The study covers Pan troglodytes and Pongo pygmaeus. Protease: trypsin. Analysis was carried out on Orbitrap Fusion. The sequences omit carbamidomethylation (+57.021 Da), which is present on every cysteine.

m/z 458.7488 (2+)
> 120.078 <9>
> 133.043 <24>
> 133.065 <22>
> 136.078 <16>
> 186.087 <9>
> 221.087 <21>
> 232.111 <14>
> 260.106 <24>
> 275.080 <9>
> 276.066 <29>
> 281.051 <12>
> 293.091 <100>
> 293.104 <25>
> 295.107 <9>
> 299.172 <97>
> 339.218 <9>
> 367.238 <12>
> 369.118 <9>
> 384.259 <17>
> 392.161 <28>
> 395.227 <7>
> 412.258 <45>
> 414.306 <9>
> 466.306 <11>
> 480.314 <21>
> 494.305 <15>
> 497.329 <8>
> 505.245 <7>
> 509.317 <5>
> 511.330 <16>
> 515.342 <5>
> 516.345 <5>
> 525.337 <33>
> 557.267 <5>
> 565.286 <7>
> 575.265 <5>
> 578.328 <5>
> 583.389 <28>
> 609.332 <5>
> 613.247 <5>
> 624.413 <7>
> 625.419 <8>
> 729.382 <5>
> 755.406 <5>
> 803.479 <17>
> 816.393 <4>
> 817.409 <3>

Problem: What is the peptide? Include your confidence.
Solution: IGQLLVCN
Match confidence: 0.95

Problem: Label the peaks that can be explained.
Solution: Imm-C(cam) (133.043) | internal-GQ (186.087) | internal-VC-CO (232.111) | internal-VC (260.106) | y2-H2O (275.080) | y2-NH3 (276.066) | y2 (293.091) | b3 (299.172) | a4 (384.259) | y3 (392.161) | b4-NH3 (395.227) | b4 (412.258) | y4 (505.245) | b5 (525.337) | b6 (624.413)